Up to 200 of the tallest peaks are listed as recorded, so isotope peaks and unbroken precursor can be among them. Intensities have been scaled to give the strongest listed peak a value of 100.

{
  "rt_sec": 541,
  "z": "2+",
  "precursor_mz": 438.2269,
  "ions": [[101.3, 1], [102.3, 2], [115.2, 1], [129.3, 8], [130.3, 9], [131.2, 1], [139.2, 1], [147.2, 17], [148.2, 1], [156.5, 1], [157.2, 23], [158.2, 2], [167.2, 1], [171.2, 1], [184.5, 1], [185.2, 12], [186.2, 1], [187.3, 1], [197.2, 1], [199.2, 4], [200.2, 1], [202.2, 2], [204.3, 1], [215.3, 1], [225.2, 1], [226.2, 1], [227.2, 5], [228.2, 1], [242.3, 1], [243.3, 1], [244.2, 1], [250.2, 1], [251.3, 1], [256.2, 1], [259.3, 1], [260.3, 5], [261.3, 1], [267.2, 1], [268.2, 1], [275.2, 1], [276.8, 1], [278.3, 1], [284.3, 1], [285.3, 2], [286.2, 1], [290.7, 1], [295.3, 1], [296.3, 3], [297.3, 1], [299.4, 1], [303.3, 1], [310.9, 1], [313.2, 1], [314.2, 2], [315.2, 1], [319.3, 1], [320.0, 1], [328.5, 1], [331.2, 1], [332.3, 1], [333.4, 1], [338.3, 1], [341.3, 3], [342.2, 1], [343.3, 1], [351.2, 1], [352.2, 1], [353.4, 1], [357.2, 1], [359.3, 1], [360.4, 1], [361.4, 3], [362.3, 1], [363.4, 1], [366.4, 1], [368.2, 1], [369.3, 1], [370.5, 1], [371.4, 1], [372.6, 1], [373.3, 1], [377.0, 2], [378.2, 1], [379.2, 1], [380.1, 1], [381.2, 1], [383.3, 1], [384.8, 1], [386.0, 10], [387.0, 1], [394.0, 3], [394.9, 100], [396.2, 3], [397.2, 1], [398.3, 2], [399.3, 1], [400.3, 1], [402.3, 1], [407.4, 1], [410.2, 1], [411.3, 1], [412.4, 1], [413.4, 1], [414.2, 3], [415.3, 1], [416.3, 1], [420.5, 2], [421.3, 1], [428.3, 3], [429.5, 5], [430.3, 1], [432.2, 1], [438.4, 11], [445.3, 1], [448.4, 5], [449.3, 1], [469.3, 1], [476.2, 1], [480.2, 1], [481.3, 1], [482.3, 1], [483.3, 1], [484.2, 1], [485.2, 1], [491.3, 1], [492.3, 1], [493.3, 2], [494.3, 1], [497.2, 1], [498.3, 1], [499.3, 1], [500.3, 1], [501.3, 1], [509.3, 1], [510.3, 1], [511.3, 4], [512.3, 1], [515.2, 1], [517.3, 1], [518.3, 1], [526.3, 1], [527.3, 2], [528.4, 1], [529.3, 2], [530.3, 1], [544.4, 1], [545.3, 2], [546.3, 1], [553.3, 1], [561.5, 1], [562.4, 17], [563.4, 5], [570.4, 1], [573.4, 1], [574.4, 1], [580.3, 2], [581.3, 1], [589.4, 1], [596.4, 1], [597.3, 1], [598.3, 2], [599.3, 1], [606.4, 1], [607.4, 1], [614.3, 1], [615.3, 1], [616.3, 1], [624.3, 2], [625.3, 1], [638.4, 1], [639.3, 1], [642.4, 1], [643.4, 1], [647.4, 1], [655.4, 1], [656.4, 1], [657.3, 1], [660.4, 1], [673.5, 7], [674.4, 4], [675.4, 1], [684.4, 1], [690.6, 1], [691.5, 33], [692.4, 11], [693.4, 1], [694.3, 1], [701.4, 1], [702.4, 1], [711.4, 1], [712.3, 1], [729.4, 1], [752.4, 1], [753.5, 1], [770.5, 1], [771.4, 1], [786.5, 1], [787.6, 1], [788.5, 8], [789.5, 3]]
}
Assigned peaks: {"147.2": "y1 +K", "260.3": "y2 +I", "361.4": "y3 +T", "448.4": "y4 +S", "562.4": "y5 +N", "691.5": "y6 +E", "788.5": "y7 +P", "394.9": "y7²⁺", "185.2": "b2 +SP", "314.2": "b3 +E", "428.3": "b4 +N", "129.3": "y1-H2O", "130.3": "y1-NH3", "545.3": "y5-NH3", "673.5": "y6-H2O", "386.0": "y7-H2O²⁺", "296.3": "b3-H2O", "598.3": "b6-H2O", "157.2": "a2", "362.3": "y3 13C", "449.3": "y4 13C", "546.3": "y5-NH3 13C", "563.4": "y5 13C", "599.3": "b6-H2O 13C", "692.4": "y6 13C", "789.5": "y7 13C"}
Proposed peptides:
* SPENSTIK (almost certain)
Chemical formula: C36H62N10O15
Monoisotopic mass: 874.4396 Da
Mass error: -0.4 ppm
Cleavages seen: 7 of 7
Source protein: cellulase (Ccel_2442, B8I606)
Residues: 301-308
Observed mass: 874.439 Da

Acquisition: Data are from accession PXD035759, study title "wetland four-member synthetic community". Conditions of this sample: organism: Ruminiclostridium cellulolyticum + Desulfovibrio vulgaris + Methanospirillum hungatei + Methanosaeta concilii; strain: H10 + Hildenborough + JF-1 + GP6; material: cells (quad-culture cell pellet); medium: modified VM medium with 10 g/L cellulose. The protein sample was treated with trypsin for digestion. Spectra were recorded on LTQ Orbitrap Elite using HCD fragmentation. The fragment scans are low resolution (about ±0.5 m/z).